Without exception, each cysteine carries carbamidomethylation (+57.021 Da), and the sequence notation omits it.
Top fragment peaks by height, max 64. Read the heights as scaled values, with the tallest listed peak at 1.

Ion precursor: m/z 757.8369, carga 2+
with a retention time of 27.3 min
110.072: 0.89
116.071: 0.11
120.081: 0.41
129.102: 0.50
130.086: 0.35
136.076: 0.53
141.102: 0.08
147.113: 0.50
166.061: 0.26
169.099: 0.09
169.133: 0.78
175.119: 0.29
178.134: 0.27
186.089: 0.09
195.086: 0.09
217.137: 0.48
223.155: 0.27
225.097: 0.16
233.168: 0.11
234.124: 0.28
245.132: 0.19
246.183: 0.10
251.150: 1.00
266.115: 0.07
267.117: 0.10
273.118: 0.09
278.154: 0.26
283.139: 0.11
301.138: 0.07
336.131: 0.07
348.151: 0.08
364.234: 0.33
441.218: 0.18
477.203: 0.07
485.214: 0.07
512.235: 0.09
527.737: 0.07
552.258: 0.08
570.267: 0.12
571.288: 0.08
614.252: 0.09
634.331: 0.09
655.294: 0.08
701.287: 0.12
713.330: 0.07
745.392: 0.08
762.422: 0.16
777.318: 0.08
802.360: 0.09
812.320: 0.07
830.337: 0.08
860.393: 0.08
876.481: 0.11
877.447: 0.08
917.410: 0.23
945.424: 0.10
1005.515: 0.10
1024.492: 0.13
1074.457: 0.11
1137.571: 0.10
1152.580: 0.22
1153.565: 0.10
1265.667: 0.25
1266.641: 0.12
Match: LMESHGFE[Methyl]EYMK
Confidence in the match: 0.90
Formula: C67H99N15O21S2; Monoisotopic mass: 1513.6581 Da; Precursor mass error: +0.7 ppm; Matched intensity: 45%; Bond coverage: 10 of 11; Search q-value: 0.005; From protein: Fatty acid-binding protein 5 (Fabp5, Q05816); Protein positions: 13-24; Species: Mus musculus; Neutral mass: 1513.659 Da; Order not shown by the fragments: E3-S4
Identified fragments: 147.113 y1, 278.154 y2, 441.218 y3, 570.267 y4, 713.330 y5, 860.393 y6, 917.410 y7, 527.737 y8^2, 701.287 y11^2, 245.132 b2, 655.294 b6, 802.360 b7, 945.424 b8, 1074.457 b9, 129.102 y1-H2O, 130.086 y1-NH3, 552.258 y4-H2O, 217.137 a2, 477.203 GFE[Methyl]E internal, 485.214 HGFE[Methyl] internal, 110.072 imm. H, 120.081 imm. F, 136.076 imm. Y

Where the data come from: The origin of the sample is Mus musculus. The study asks how diabetes changes the retinal proteome and O-glycoproteome in mice. Retinas from streptozotocin-induced diabetic and vehicle-treated control mice were taken 12 weeks after injection and analysed by global GeLC-MS/MS proteomics, with a separate O-glycan enriched workflow. Experimental condition: strain: C57BL/6J; material: retina; extract: global proteome (no glycan enrichment). The proteins had been digested by trypsin. The measurements used LTQ Orbitrap Velos as the mass spectrometer and HCD for fragmentation.